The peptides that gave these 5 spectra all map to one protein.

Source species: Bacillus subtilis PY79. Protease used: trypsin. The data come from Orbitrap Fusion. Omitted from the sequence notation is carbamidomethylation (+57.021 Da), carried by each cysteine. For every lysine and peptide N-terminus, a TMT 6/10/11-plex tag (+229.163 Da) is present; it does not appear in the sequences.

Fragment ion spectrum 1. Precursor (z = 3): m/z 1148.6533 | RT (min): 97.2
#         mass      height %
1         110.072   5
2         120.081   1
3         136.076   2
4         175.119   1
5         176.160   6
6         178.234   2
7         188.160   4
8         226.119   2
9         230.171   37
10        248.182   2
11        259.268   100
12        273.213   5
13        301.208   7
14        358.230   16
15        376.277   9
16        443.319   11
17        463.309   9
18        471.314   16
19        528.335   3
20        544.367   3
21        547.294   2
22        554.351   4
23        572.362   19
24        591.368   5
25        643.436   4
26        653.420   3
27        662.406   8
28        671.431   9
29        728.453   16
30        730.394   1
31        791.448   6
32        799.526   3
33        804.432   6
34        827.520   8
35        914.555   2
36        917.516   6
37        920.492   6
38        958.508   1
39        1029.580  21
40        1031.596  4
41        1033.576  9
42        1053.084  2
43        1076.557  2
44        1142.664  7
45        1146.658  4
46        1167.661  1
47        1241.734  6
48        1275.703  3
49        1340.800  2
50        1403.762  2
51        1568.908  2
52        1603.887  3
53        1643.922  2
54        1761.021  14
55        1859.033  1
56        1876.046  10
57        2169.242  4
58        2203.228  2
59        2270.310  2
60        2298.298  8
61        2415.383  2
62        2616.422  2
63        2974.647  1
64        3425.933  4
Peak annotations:
- 230.171: whole tag
- 1029.580: b9
- 572.362: b4
- 471.314: b3
- 728.453: b6
- 358.230: b2
- 1761.021: y11
- 443.319: a3
- 1876.046: y12
- 1033.576: y7
- 463.309: y2
- 671.431: b5
- 376.277: y1
- 827.520: b7
- 662.406: y4
- 2298.298: b18
- 301.208: b1
- 1142.664: b10
- 791.448: y5
- 920.492: y6
- 1241.734: b11
- 273.213: a1
- 591.368: y3
- 1146.658: y8
- 643.436: a5
- 2169.242: b17
- 554.351: b4-H2O
- 1275.703: y9
- 799.526: a7
- 653.420: b5-H2O
- 544.367: a4
- 914.555: b8
- 2270.310: a18
- 2415.383: y17
- 2203.228: y15
- 1340.800: b12
- 1568.908: b14
- 1403.762: y10
- 1859.033: y12-NH3
- 730.394: int DKQE
Putative IDs:
* AGITVGVSDIVVLDDKQEILEEAQSK	firm, 99%

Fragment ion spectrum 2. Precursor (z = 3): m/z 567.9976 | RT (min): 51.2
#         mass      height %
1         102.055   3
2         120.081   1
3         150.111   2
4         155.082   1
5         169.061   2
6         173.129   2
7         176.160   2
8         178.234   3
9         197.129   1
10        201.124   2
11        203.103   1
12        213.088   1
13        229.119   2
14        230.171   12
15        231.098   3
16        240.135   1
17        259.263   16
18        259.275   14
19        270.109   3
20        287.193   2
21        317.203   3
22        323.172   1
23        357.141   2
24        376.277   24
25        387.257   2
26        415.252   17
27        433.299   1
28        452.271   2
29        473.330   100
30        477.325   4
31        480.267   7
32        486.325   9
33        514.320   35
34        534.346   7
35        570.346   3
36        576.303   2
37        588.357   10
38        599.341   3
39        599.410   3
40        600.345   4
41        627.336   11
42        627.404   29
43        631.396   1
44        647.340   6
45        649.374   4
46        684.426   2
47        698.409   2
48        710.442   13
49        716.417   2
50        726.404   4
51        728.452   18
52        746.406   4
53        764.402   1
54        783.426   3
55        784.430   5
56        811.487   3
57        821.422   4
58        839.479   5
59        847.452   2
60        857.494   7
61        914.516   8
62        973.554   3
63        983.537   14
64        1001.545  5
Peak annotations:
- 473.330: y2
- 514.320: b3
- 627.404: b4
- 376.277: y1
- 728.452: b5
- 415.252: b2
- 983.537: b8-H2O
- 710.442: b5-H2O
- 230.171: whole tag
- 588.357: y3
- 486.325: a3
- 914.516: b7
- 857.494: b6
- 839.479: b6-H2O
- 1001.545: b8
- 231.098: int TE
- 102.055: imm E
- 599.410: a4
- 973.554: a8
- 570.346: y3-H2O
- 387.257: a2
- 173.129: int SI-CO
- 287.193: b1
- 201.124: int SI
- 229.119: int ID
- 203.103: int TE-CO
- 213.088: int DP
Putative IDs:
* GQVLTEGSIDPK	firm, 99%
Looks chimeric with: SYFVGPGDNGTK (3+, m/z 567.30): y2 477.325, b2 480.267, y3 534.346, b3 627.336, b4 726.404, b5 783.426

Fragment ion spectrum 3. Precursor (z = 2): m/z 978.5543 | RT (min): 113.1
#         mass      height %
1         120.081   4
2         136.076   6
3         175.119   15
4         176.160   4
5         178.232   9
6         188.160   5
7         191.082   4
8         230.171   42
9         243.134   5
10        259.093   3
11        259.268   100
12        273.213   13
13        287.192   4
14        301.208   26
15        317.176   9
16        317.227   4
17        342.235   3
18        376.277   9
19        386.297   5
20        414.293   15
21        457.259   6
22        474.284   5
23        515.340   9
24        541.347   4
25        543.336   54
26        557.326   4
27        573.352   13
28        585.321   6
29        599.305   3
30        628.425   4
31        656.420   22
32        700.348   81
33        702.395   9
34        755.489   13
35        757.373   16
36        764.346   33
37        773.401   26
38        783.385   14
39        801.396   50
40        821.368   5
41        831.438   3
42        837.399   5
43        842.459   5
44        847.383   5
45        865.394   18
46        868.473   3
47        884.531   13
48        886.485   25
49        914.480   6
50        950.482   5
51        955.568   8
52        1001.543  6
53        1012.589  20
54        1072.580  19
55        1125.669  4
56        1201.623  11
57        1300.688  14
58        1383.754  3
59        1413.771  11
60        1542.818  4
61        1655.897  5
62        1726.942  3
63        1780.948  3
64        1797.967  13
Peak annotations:
- 543.336: b3
- 230.171: whole tag
- 301.208: b1
- 656.420: b4
- 1012.589: b8
- 1072.580: y9
- 414.293: b2
- 175.119: y1
- 1300.688: y11
- 884.531: b6
- 273.213: a1
- 573.352: y4
- 755.489: b5
- 1201.623: y10
- 1413.771: y12
- 515.340: a3
- 702.395: y5
- 955.568: b7
- 1001.543: y8
- 457.259: y3-NH3
- 474.284: y3
- 386.297: a2
- 1655.897: y14
- 1542.818: y13
- 1125.669: b9
- 628.425: a4
- 1383.754: b11
- 831.438: y6
Putative IDs:
* ALEIVEAGIEEVWIR	firm, 99%

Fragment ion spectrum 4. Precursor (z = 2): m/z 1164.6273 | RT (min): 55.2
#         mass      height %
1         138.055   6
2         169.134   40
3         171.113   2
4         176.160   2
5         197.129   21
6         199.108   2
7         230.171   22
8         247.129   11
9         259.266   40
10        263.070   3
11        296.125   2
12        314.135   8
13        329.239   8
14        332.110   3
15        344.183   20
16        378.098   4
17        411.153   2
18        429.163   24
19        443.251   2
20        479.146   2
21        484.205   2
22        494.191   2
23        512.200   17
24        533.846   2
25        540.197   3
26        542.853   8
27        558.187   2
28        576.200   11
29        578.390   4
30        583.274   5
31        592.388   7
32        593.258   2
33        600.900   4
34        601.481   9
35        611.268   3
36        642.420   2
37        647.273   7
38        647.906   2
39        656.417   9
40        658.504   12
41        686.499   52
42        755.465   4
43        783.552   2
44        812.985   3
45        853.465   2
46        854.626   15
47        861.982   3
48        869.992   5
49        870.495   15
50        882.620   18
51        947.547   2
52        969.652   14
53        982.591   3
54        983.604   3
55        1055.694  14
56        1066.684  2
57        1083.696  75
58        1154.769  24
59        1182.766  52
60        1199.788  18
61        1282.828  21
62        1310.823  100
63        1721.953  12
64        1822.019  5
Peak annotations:
- 1310.823: b8
- 1083.696: b6
- 1182.766: b7
- 686.499: b2
- 169.134: int PV-CO
- 429.163: int PTDD
- 1154.769: a7
- 230.171: whole tag
- 1282.828: a8
- 197.129: int PV
- 344.183: y3
- 882.620: b4
- 854.626: a4
- 969.652: b5
- 1055.694: a6
- 1721.953: b12-NH3
- 658.504: a2
- 576.200: int PTDDM[Oxidation]
- 247.129: y2
- 314.135: int PTD
- 329.239: b1
- 869.992: b12++
- 1822.019: b13-CH4SO
- 378.098: int DDM[Oxidation]
- 263.070: int DM[Oxidation]
- 332.110: int TDD
- 296.125: int PTD-H2O
- 479.146: int TDDM[Oxidation]
- 199.108: int PT
- 783.552: b3
- 171.113: int PT-CO
- 443.251: y4
Putative IDs:
* VKPVSNVQPTDDM[Oxidation]VPVE	firm, 99%

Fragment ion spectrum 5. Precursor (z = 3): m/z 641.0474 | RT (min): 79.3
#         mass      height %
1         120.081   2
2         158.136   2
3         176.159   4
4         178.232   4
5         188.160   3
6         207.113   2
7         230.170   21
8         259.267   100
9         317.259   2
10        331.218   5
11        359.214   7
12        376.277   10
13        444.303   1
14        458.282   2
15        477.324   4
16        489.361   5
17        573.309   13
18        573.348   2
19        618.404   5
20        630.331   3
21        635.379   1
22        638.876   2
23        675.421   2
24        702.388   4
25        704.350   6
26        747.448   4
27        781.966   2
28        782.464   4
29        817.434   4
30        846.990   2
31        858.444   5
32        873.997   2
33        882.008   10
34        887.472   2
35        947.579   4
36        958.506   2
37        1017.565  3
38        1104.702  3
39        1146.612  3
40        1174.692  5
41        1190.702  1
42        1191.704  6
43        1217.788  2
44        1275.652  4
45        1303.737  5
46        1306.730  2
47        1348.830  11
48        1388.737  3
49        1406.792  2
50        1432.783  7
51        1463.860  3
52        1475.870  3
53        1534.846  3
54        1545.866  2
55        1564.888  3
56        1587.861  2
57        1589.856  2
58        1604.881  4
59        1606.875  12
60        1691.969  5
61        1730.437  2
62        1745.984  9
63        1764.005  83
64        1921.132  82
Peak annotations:
- 1921.132: parent
- 230.170: whole tag
- 573.309: b3
- 1348.830: y7
- 376.277: y1
- 359.214: b1
- 1432.783: b8
- 704.350: b4
- 489.361: y2
- 1174.692: b6
- 1303.737: b7
- 618.404: y3
- 331.218: a1
- 747.448: y4
- 817.434: b5
- 1463.860: y8
- 1104.702: y5
- 1545.866: b9
- 1217.788: y6
- 781.966: y9++
- 458.282: b2
- 635.379: parent-NH3+++
Putative IDs:
* EVDMLKEELK	firm, 99%

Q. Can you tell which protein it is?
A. DNA-directed RNA polymerase subunit beta' (rpoC, P37871).

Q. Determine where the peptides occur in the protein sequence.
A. EVDMLKEELK (187-196), AGITVGVSDIVVLDDKQEILEEAQSK (654-679), ALEIVEAGIEEVWIR (873-887), GQVLTEGSIDPK (1021-1032), VKPVSNVQPTDDMVPVE (1183-1199).

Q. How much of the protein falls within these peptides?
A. In residues: 80 of 1199, or 7%.